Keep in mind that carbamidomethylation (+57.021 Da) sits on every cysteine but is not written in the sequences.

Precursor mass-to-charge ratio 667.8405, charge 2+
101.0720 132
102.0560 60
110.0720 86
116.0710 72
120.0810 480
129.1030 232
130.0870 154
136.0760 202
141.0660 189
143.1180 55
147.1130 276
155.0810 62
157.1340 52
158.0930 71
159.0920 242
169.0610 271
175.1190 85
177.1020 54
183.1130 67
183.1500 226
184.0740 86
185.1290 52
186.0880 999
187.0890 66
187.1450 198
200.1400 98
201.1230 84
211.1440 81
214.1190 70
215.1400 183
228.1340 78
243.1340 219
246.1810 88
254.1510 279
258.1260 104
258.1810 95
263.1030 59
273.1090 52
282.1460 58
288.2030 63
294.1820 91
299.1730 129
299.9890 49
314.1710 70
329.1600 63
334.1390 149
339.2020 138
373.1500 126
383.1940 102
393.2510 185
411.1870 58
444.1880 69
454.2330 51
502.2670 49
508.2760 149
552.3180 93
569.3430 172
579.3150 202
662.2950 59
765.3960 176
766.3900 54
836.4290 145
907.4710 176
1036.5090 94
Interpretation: ANLEAAWADFVK
Confidence: very strong
Modified residues: none
Precursor mass error: -0.2 ppm
Explained intensity: 65%
Protein: D-lactate dehydrogenase (cytochrome) (NCU00904, Q7SCV2)
Location: 123-134
Order not fixed by the main ion series: A1-N2
Peak assignments:
- b2, 186.0880
- F immonium, 120.0810
- y1, 147.1130
- b2-17, 169.0610
- W immonium, 159.0920
- y1-18, 129.1030
- internal LE, 243.1340
- y5, 579.3150
- y3, 393.2510
- internal LE-28, 215.1400
- y6, 765.3960
- y8, 907.4710
- y1-17, 130.0870
- y4, 508.2760
- internal ADF, 334.1390
- y7, 836.4290
- b3, 299.1730
- internal WAD, 373.1500
- internal AW, 258.1260
- y6^2, 383.1940
- internal NL-28, 200.1400
- y9, 1036.5090
- y2, 246.1810
- internal NL, 228.1340
- a2, 158.0930
- internal LEA, 314.1710
- internal AWAD, 444.1880
- b2 M+1, 187.0890
- internal AAW, 329.1600
- E immonium, 102.0560
- internal DF, 263.1030
- b4-17, 411.1870
- b3-17, 282.1460
- y8^2, 454.2330

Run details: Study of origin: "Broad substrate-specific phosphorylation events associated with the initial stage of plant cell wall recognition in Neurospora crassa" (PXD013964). The sample was taken from Neurospora crassa. Conditions of this sample: strain: FGSC 2489; genotype: wild type; medium: Vogel's salts, pre-grown on 2% sucrose; treatment: D-galacturonic acid + L-rhamnose; dose: 1 mM each; time: 2 minute. Enzyme used for proteolysis: trypsin. Mass spectrometer: Q Exactive.